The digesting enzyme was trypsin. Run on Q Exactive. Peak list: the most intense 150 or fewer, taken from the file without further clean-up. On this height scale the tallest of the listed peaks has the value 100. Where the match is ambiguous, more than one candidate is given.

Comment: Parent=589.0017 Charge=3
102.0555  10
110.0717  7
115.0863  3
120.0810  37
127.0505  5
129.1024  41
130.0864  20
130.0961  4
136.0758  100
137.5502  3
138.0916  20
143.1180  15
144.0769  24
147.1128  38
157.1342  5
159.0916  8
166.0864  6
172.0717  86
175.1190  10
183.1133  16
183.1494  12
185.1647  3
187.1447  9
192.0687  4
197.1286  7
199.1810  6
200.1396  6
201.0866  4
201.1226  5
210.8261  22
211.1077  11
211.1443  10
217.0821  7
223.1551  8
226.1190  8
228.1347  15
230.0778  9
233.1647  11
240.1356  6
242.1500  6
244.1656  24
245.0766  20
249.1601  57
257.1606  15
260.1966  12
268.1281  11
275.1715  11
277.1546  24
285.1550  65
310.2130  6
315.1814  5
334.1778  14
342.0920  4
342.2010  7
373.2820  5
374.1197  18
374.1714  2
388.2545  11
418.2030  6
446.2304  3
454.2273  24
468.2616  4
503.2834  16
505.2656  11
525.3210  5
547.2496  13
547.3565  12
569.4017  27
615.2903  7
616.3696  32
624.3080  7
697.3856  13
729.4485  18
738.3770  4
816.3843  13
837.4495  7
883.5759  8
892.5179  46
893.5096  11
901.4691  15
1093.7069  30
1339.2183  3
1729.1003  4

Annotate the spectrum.
mz,ion
102.0555,imm E
129.1024,y1-H2O
130.0864,y1-NH3
147.1128,y1
159.0916,imm W
187.1447,y3 2+
200.1396,a2
211.1077,b2-NH3
228.1347,b2
260.1966,y2
373.2820,y3
547.3565,y9 2+
569.4017,y5
883.5759,y7
1093.7069,y9

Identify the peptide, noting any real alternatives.
* INDEEAPLWKPVLIK (confident, 99%)

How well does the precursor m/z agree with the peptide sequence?
The mass error is +0.6 ppm, as the calculated m/z is 589.0013.

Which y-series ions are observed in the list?
y1, y2, y3, y5, y7 and y9.

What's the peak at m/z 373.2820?
The peak at m/z 373.2820 is y3: the last 3 residues (LIK), charge 1+.

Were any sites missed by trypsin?
No missed sites.